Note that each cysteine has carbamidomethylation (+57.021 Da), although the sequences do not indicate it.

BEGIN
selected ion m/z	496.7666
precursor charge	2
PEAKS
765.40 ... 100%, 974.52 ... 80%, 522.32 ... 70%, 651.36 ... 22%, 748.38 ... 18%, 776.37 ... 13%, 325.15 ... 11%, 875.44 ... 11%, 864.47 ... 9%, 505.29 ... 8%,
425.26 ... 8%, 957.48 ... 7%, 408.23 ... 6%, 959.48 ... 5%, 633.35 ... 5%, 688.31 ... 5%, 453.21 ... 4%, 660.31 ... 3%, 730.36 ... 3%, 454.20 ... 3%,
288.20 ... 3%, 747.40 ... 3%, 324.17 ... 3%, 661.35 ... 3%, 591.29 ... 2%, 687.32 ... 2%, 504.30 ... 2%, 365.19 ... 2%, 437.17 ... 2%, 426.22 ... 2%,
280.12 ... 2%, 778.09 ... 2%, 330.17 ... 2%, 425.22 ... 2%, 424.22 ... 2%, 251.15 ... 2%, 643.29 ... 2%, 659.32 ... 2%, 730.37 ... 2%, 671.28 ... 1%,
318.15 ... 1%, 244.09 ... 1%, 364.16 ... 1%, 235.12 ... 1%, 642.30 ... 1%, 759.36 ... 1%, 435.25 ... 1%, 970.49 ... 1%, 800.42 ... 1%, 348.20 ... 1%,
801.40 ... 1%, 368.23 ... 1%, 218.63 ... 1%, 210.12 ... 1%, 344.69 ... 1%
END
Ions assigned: 210.12 = b2-H2O, 235.12 = internal PH, 244.09 = internal NE, 251.15 = internal HI, 288.20 = y2, 324.17 = b3-H2O, 325.15 = b3-NH3, 348.20 = internal PHI, 408.23 = y3-NH3, 424.22 = y7-NH3^2+, 425.26 = y3, 453.21 = b4-H2O, 454.20 = b4-NH3, 504.30 = y4-H2O, 505.29 = y4-NH3, 522.32 = y4, 633.35 = y5-H2O, 651.36 = y5, 687.32 = b6-H2O, 688.31 = b6-NH3, 747.40 = y6-H2O, 748.38 = y6-NH3, 765.40 = y6, 800.42 = b7-H2O, 801.40 = b7-NH3, 864.47 = y7
Plausible peptides:
  QVNEPHIR - near certain
Mods: none; Chemical formula: C42H69N15O13; Theoretical neutral mass: 991.5199 Da; Mass error: -1.3 ppm; Backbone bonds with an ion: 6 of 7; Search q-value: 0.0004; Order not shown by the fragments: I7-R8

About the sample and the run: Sampled organism(s): Homo sapiens. Proteolytic enzyme: trypsin. Instrument = timsTOF Pro. Peaks come from MaxQuant's processed lists, in which most multiply charged fragments are given as 1+.